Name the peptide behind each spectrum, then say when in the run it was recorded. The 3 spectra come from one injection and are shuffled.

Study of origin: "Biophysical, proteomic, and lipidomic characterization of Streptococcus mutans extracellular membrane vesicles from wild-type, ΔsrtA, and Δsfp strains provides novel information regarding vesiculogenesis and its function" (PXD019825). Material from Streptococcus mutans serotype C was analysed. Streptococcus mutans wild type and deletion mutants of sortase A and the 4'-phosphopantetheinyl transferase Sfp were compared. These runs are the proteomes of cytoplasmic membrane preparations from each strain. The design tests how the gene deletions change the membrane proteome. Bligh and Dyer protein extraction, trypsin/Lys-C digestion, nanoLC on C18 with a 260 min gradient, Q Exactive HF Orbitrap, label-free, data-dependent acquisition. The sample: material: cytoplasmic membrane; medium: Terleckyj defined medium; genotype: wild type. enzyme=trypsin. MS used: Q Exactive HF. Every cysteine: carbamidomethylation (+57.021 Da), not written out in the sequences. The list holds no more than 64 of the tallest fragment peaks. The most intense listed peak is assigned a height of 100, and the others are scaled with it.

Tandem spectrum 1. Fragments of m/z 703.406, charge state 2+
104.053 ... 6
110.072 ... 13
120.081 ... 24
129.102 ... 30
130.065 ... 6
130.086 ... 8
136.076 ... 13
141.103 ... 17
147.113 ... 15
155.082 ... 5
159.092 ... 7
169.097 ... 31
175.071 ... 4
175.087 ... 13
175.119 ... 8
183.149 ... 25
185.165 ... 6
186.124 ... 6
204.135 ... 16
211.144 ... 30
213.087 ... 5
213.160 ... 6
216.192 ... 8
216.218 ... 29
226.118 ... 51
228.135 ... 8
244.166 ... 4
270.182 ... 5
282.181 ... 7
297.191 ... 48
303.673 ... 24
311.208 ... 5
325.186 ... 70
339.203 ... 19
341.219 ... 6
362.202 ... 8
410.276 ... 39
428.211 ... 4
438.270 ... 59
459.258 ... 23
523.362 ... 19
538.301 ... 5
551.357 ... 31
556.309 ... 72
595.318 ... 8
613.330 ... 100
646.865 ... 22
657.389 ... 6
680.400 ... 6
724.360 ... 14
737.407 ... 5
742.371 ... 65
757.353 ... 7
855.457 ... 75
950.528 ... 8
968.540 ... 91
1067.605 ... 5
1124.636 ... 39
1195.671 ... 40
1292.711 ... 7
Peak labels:
y1 +K: 147.113
y2 +G: 204.135
y4 +GT: 362.202
y5 +P: 459.258
y6 +P: 556.309
y7 +G: 613.330
y8 +E: 742.371
y9 +L: 855.457
y10 +L: 968.540
y11 +V: 1067.605
y12 +G: 1124.636
y13 +A: 1195.671
y14 +P: 1292.711
y14^2: 646.865
b2 +IP: 211.144
b3 +A: 282.181
b4 +G: 339.203
b5 +V: 438.270
b6 +L: 551.357
y1-H2O: 129.102
y1-NH3: 130.086
y2-H2O: 186.124
y6-H2O: 538.301
y7-H2O: 595.318
y8-H2O: 724.360
y10-H2O: 950.528
a2: 183.149
a4: 311.208
a5: 410.276
a6: 523.362
internal PA-CO: 141.103
internal GP: 155.082
internal PA: 169.097
internal VL-CO: 185.165
internal VL: 213.160
internal PAG: 226.118
internal AGV: 228.135
internal GVL: 270.182
internal PAGV: 325.186
internal AGVL: 341.219
Interpretation: IPAGVLLEGPPGTGK
Match confidence: 99%
RT: 65.9 min

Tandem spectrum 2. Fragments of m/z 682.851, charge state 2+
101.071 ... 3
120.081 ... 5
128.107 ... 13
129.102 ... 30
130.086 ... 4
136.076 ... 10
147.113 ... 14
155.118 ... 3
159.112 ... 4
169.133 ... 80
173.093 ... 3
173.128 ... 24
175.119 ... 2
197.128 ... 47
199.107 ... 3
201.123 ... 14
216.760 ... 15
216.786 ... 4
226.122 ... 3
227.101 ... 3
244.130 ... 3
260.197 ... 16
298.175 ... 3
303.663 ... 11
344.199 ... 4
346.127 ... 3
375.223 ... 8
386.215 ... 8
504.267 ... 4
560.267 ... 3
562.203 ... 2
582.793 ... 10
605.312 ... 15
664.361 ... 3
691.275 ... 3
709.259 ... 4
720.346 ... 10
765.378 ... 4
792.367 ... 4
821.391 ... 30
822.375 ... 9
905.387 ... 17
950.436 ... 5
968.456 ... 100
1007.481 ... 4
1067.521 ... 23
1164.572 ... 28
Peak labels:
y1 +K: 147.113
y2 +L: 260.197
y3 +D: 375.223
y4 +E: 504.267
y5 +T: 605.312
y6 +D: 720.346
y7 +T: 821.391
y8 +F: 968.456
y9 +V: 1067.521
y10 +P: 1164.572
y10^2: 582.793
b2 +VT: 201.123
b3 +P: 298.175
y1-H2O: 129.102
y1-NH3: 130.086
y8-H2O: 950.436
a2: 173.128
internal PV-CO: 169.133
internal PV: 197.128
internal TP: 199.107
internal PVF: 344.199
internal PVFTD: 560.267
Imm-F: 120.081
Interpretation: VTPVFTDTEDLK
Match confidence: 99%
RT: 57.2 min

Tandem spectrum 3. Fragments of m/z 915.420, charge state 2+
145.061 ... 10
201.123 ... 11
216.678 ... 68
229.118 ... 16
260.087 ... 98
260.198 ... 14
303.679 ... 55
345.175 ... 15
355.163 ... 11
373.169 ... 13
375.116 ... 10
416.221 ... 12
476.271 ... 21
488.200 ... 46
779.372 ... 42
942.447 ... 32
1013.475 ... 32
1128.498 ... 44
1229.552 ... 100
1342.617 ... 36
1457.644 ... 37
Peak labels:
y2 +IK: 260.198
y4 +SE: 476.271
y7 +STD: 779.372
y8 +Y: 942.447
y9 +A: 1013.475
y10 +D: 1128.498
y11 +T: 1229.552
y12 +I: 1342.617
y13 +D: 1457.644
b2 +SG: 145.061
b3 +D: 260.087
b4 +I: 373.169
b5 +D: 488.200
b4-H2O: 355.163
a4: 345.175
internal DI-CO: 201.123
internal DI: 229.118
Interpretation: SGDIDITDAYSTDSEIK
Match confidence: 99%
RT: 68.2 min